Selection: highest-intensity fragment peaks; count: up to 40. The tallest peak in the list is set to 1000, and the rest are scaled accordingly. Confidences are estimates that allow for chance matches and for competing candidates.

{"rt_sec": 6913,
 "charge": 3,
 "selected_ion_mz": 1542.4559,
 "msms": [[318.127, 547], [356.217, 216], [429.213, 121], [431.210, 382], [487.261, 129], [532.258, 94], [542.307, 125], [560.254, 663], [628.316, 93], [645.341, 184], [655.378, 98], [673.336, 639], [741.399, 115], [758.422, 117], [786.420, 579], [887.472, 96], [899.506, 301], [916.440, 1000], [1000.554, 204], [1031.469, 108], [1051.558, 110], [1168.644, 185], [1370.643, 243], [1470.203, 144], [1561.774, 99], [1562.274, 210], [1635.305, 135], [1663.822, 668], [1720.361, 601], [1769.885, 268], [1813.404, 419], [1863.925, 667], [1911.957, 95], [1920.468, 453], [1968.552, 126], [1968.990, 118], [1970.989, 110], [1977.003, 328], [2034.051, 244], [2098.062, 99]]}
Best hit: MWLEILLTSVLGFAIYWFISRDKEETLPLEDGWWGPGTR
Chance of being right: 90%
Mass error: -1.0 ppm | Share of listed intensity explained: 88% | From protein: Epoxide hydrolase 1 (EPHX1, P07099) | Measured neutral mass: 4624.346 Da | Stretches of unproven order: M1-W2, A14-L27, P28-E30, G32-W33, G35-R39
Peaks accounted for:
- b2, 318.127
- int(LEI), 356.217
- int(WLE), 429.213
- b3, 431.210
- y5, 487.261
- a4, 532.258
- b4, 560.254
- a5, 645.341
- b5, 673.336
- a6, 758.422
- b6, 786.420
- b7, 899.506
- y8, 916.440
- b8, 1000.554
- y9, 1031.469
- b10-18, 1168.644
- y12, 1370.643
- y26(2+), 1561.774
- y26(2+) isotope, 1562.274
- y27(2+), 1635.305
- y28(2+), 1663.822
- y29(2+), 1720.361
- y30(2+), 1769.885
- y31(2+), 1813.404
- y32(2+), 1863.925
- y33-17(2+), 1911.957
- y33(2+), 1920.468
- b33(2+), 1977.003
- y36(2+), 2098.062

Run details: Species of origin: Homo sapiens. Sample details: material: lung tissue; clinical group: lung adenocarcinoma tumor; method: nanoLC-MS/MS, Q Exactive Plus, data-dependent, label-free. The proteins had been digested by trypsin. Ion dissociation was performed by HCD.